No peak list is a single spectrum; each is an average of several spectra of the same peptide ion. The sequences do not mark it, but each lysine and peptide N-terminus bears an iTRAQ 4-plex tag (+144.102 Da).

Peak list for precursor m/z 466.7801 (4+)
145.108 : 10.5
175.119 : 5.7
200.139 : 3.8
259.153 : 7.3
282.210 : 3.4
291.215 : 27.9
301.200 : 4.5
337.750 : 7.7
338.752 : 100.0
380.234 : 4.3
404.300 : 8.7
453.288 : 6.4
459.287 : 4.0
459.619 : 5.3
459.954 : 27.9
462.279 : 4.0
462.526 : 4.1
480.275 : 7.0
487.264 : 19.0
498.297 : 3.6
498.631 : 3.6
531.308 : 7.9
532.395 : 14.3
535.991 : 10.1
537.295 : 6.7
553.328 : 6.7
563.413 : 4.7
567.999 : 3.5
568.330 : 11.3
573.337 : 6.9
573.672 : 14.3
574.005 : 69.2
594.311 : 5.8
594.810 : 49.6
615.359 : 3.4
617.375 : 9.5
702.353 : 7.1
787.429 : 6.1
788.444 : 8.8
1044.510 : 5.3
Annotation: {"291.215": "y1", "563.413": "y2", "282.210": "y2(2+)", "338.752": "y3(2+)", "453.288": "y5(2+)", "553.328": "y7(2+)", "459.954": "y8(3+)", "498.297": "y9(3+)", "535.991": "y10(3+)", "259.153": "b1", "487.264": "b3", "380.234": "b4(2+)", "480.275": "b6(2+)", "537.295": "b7(2+)", "594.810": "b8(2+)", "462.279": "prec-H2O(4+)", "462.526": "prec-NH3(4+)", "615.359": "int. NDLK", "145.108": "whole tag", "498.631": "y9(3+) M+1"}
Sequence: NIDKAENDLKK [99%]
Residues whose order the peaks leave open: A5-E6

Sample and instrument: Material from Plasmodium falciparum was analysed. The data were collected using HCD fragmentation.